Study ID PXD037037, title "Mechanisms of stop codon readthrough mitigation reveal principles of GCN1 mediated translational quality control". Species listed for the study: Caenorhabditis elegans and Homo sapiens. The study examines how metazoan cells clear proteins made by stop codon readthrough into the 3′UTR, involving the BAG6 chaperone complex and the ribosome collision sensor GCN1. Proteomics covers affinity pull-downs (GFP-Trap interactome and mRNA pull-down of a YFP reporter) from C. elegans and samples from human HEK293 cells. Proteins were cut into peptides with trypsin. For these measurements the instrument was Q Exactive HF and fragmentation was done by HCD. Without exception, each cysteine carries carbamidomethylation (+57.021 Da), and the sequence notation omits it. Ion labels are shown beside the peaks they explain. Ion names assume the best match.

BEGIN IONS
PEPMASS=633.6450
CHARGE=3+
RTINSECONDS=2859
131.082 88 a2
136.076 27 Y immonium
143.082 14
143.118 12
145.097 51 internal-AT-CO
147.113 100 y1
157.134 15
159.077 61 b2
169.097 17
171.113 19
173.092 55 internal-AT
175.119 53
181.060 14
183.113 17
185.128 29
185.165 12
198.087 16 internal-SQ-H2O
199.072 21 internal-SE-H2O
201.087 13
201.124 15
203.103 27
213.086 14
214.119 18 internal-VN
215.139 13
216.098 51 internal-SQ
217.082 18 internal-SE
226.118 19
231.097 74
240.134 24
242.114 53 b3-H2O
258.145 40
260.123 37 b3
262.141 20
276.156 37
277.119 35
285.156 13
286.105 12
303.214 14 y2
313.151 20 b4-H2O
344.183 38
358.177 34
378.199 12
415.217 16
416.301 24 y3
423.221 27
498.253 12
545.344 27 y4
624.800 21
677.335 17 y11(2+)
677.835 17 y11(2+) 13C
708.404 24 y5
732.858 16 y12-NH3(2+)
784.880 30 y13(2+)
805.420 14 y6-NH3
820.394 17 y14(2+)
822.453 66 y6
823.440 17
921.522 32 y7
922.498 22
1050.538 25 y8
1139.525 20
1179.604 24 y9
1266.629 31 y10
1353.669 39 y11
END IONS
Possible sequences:
  SATASQSSEEVNYEIRK 0.99
PTMs: none; Formula: C78H127N23O32; Calculated monoisotopic mass: 1897.9017 Da; Bonds covered: 14 of 16; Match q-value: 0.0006; Source protein: GrpE protein homolog, mitochondrial (C34C12.8, Q18421); Species: Caenorhabditis elegans; Observed mass: 1897.913 Da